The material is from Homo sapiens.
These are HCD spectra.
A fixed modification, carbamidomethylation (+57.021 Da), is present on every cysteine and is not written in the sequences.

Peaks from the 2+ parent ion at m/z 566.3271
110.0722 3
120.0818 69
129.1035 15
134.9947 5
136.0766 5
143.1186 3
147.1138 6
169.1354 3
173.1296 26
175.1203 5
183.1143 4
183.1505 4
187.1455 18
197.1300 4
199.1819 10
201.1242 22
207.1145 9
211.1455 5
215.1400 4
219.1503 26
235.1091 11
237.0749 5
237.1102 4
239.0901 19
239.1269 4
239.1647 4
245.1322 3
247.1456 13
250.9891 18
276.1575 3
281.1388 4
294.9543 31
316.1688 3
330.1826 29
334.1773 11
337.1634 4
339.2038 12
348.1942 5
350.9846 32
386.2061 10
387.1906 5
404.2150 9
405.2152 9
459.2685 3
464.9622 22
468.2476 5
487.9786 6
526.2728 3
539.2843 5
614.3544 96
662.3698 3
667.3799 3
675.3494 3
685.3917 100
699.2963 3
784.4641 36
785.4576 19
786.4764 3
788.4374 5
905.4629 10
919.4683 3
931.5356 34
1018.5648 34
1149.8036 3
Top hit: ISFVAPLQEK
Estimated probability: 99%
PTMs: none | Molecular formula: C53H86N12O15 | Monoisotopic mass: 1130.6336 Da | Precursor mass error: +5.4 ppm | Bond coverage: 8 of 9 | Protein match: Adiponectin receptor protein 2 (ADIPOR2, Q86V24) | Protein's organism: Homo sapiens | Precursor neutral mass: 1130.640 Da
Peaks accounted for: [(120.0818, "imm. F"), (129.1035, "y1-H2O"), (147.1138, "y1"), (173.1296, "a2"), (183.1143, "b2-H2O"), (183.1505, "PL-CO internal"), (201.1242, "b2"), (207.1145, "SF-CO internal"), (211.1455, "PL internal"), (219.1503, "FV-CO internal"), (235.1091, "SF internal"), (247.1456, "FV internal"), (276.1575, "y2"), (316.1688, "SFV-H2O internal"), (330.1826, "b3-H2O"), (334.1773, "SFV internal"), (339.2038, "PLQ internal"), (348.1942, "b3"), (386.2061, "y3-H2O"), (387.1906, "y3-NH3"), (404.2150, "y3"), (405.2152, "SFVA internal"), (468.2476, "PLQE internal"), (614.3544, "y5"), (667.3799, "y6-H2O"), (685.3917, "y6"), (784.4641, "y7"), (931.5356, "y8"), (1018.5648, "y9")]